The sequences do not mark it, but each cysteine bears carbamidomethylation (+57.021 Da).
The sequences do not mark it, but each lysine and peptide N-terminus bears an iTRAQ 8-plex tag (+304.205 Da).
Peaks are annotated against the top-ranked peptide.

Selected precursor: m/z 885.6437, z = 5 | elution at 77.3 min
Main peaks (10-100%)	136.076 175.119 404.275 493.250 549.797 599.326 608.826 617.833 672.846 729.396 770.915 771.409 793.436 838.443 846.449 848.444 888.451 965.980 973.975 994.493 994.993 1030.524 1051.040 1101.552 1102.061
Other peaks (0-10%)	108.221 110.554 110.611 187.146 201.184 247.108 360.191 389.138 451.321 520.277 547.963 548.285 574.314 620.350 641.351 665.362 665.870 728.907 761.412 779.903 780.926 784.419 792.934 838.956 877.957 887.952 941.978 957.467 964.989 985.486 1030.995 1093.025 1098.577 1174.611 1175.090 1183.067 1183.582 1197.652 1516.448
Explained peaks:
mz,ion
175.119,y1+ +R
360.191,y3+ +AN
620.350,y5+ +LF
846.449,y7+ +PE
728.907,y13++
792.934,y14++ +Q
965.980,y17++ +CGE
994.493,y18++ +G
1051.040,y19++ +L
1101.552,y20++ +T
1183.067,y21++ +Y
404.275,b1+ +V
848.444,b6+
985.486,b7+ +H
493.250,b7++
1098.577,b8+ +L
549.797,b8++
1197.652,b9+ +V
599.326,b9++
672.846,b10++ +M[+15.9949]
729.396,b11++ +L
779.903,b12++ +T
887.952,b14++ +TD
973.975,b16++ +GD
1030.524,b17++ +L
784.419,y14-NH3++
957.467,y17-NH3++
1093.025,y20-NH3++
770.915,b12-H2O++
771.409,b12-NH3++
964.989,b16-H2O++
247.108,int(VM[+15.9949])
136.076,immonium Y
888.451,b14++ iso1
994.993,y18++ iso1
1102.061,y20++ iso1
1183.582,y21++ iso1
First choice: VASGNDHLVM[+15.9949]LTTDGDLYTLGCGEQGQLGRVPELFANR
Est. probability: 0.99
Competing matches: none
Calculated monoisotopic mass: 4423.1843 Da
Mass error: -0.5 ppm
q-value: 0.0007
Source protein: Regulator of chromosome condensation 1 (Rcc1, A0A8I6AEW5)

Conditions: The specimen is from Rattus rattus. Sample conditions: material: INS-1E insulinoma cells; strain: INS-1E. enzyme=trypsin. Fragmentation: HCD; instrument: LTQ Orbitrap Velos.